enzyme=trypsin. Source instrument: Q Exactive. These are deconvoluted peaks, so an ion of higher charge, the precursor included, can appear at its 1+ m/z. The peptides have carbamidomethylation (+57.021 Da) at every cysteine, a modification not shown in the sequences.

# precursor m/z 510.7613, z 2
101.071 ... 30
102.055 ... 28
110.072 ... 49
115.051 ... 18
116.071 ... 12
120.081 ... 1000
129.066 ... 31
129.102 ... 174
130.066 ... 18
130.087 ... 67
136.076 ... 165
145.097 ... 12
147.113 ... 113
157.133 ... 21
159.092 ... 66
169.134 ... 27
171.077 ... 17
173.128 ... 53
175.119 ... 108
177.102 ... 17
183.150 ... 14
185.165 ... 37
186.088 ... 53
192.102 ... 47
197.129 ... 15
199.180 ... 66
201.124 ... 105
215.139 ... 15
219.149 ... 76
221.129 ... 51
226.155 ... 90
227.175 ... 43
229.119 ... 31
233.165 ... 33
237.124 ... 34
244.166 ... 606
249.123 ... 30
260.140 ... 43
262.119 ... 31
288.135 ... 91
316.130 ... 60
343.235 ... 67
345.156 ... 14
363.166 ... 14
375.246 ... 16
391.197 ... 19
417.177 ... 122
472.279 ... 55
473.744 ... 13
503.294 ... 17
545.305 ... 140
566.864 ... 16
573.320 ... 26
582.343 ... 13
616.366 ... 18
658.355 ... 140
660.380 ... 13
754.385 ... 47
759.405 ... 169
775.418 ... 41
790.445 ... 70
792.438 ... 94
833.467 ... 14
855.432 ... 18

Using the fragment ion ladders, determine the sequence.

The precursor ion at m/z 510.7613 carries charge 2+, so its neutral mass is 1019.508 Da.

y-ion ladder, read starting at the C-terminus, from H2O plus a proton (19.018):
y1 147.113: +128.095 = K
y2 244.166: +97.053 = P
y3 343.235: +99.069 = V
y4 472.279: +129.044 = E
y5 658.355: +186.076 = W
y6 759.405: +101.050 = T
Whole peptide (MH+) minus the last y ion: 261.11 = maybe F + N; order not shown

From the N-terminus, the b series, with one proton (1.007) as its origin:
b 115.051: +114.044 = a mass that would fit N, or G + G
b 262.119: +147.068 = F
b 363.166: +101.047 = T

That gives <114.044>FTWEVPK; these steps do not settle the rest.

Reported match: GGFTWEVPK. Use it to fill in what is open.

114.044: GG, 114.043 by calculation
Peptide mass: 1019.508 Da (calculated).

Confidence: 0.99
Marked peaks:
immonium F	120.08
y2	244.17
y1-H2O	129.10
y6	759.41
y5	658.36
int(TWE)	417.18
y1	147.11
int(EV-CO)	201.12
int(TW)	288.14
y2-H2O	226.16
y3	343.24
y1-NH3	130.09
immonium W	159.09
int(WE)	316.13
y4	472.28
int(FT-CO)	221.13
int(TW-CO)	260.14
int(EV)	229.12
b3	262.12
int(FT)	249.12
immonium E	102.06
int(VP-CO)	169.13
b2	115.05
int(VP)	197.13
b4-H2O	345.16
b4	363.17